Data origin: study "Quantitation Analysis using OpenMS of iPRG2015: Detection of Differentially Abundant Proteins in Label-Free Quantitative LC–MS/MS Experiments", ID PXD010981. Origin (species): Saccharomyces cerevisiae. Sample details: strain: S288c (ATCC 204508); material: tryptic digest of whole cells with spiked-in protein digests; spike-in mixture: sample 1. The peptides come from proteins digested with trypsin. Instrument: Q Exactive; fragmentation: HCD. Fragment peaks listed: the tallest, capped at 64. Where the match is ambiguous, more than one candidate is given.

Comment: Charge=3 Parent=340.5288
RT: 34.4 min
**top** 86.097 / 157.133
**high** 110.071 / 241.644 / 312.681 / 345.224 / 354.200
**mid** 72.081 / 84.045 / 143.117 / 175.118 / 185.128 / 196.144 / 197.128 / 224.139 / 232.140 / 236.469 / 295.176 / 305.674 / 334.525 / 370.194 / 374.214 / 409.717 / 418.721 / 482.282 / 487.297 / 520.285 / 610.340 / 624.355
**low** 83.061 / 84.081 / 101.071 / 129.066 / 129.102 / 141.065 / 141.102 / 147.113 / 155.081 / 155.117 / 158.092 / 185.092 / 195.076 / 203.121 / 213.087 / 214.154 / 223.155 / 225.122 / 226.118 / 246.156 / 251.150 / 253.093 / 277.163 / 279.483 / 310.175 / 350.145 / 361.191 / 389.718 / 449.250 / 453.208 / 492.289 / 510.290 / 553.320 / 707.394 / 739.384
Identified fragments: [(175.118, "y1 +R"), (232.140, "y2 +G"), (345.224, "y3 +L"), (482.282, "y4 +H"), (241.644, "y4 2+"), (553.320, "y5 +A"), (277.163, "y5 2+"), (610.340, "y6 +G"), (305.674, "y6 2+"), (707.394, "y7 +P"), (354.200, "y7 2+"), (236.469, "y7 3+"), (389.718, "y8 2+ +A"), (158.092, "y1-NH3"), (224.139, "b2-H2O"), (225.122, "b2-NH3"), (295.176, "b3-H2O"), (449.250, "b5-H2O"), (520.285, "b6-H2O"), (101.071, "a1"), (214.154, "a2"), (334.525, "precursor-H2O 3+"), (510.290, "precursor 2+"), (129.066, "GA internal"), (155.081, "PG internal"), (157.133, "LA-CO internal"), (185.128, "LA internal"), (223.155, "HL-CO internal"), (226.118, "APG internal"), (251.150, "HL internal"), (84.045, "Imm-Q-NH3"), (86.097, "Imm-L/I"), (110.071, "Imm-H")]
Call: QLAPGAHLGR (confidence 99%)
PTMs: none; Chemical formula: C44H74N16O12; Error: -2.6 ppm; Matched intensity: 68%; Bonds covered: 8 of 9; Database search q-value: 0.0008; Observed mass: 1018.565 Da